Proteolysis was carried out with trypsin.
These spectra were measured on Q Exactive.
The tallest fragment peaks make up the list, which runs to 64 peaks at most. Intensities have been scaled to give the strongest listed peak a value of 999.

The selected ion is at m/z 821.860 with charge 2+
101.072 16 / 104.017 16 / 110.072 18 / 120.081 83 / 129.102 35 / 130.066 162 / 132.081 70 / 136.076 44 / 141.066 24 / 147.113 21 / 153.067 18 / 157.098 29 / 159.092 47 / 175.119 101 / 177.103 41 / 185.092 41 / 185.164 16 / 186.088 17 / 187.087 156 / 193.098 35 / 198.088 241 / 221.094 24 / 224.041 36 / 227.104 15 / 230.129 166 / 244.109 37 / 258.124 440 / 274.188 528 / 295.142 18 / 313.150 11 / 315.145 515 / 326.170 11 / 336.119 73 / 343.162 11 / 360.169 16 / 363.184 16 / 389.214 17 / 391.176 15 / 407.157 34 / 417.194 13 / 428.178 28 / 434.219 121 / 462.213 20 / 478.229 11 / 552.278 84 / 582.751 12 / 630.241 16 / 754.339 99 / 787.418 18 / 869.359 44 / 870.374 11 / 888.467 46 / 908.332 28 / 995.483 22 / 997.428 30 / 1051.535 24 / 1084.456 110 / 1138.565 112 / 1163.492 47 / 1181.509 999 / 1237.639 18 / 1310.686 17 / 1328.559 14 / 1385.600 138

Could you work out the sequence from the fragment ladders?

With m/z 821.860 and charge 2+, the precursor has a neutral mass of 1641.705 Da.

y ladder from the C-terminus, baseline water + proton = 19.018:
y1 175.119: +156.101 = R
y2 274.188: +99.069 = V
y3 389.214: +115.026 = D
y4 552.278: +163.064 = Y
y6 754.339: +202.061 = perhaps A + M, or C + V, or D + S (order unknown)
y7 869.359: +115.020 = D
y8 997.428: +128.069 = Q
y9 1084.456: +87.028 = S
y10 1181.509: +97.053 = P
y12 1385.600: +204.091 = perhaps F + G (order unknown)
Step from the final y ion to the whole peptide (MH+): 257.11 = perhaps A + W, or E + Q (order unknown)

b series | from N-terminus | start H+ (1.007):
b2 258.124: +257.117 = perhaps A + W, or E + Q (order unknown)
b3 315.145: +57.021 = G
b4 462.213: +147.068 = F

These singly charged ions give only part of the sequence: [gap 257.117]GFPSQD[gap 202.061]YDVR.

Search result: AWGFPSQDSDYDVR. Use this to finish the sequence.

Gap 257.117 -> AW (257.116)
Gap 202.061 -> SD (202.059)
Peptide mass: 1641.706 Da (calculated).

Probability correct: 0.99
Peak identities:
m/z 175.119: y1+
m/z 274.188: y2+
m/z 389.214: y3+
m/z 552.278: y4+
m/z 754.339: y6+
m/z 869.359: y7+
m/z 997.428: y8+
m/z 1084.456: y9+
m/z 1181.509: y10+
m/z 1385.600: y12+
m/z 258.124: b2+
m/z 315.145: b3+
m/z 462.213: b4+
m/z 1163.492: y10-H2O+
m/z 582.751: y10-NH3++
m/z 230.129: a2+
m/z 434.219: a4+
m/z 157.098: internal PS-CO
m/z 185.092: internal PS
m/z 244.109: internal WG
m/z 295.142: internal PSQ-H2O
m/z 313.150: internal PSQ
m/z 391.176: internal WGF
m/z 428.178: internal PSQD
m/z 630.241: internal PSQDSD
m/z 101.072: Q immonium
m/z 120.081: F immonium
m/z 136.076: Y immonium
m/z 159.092: W immonium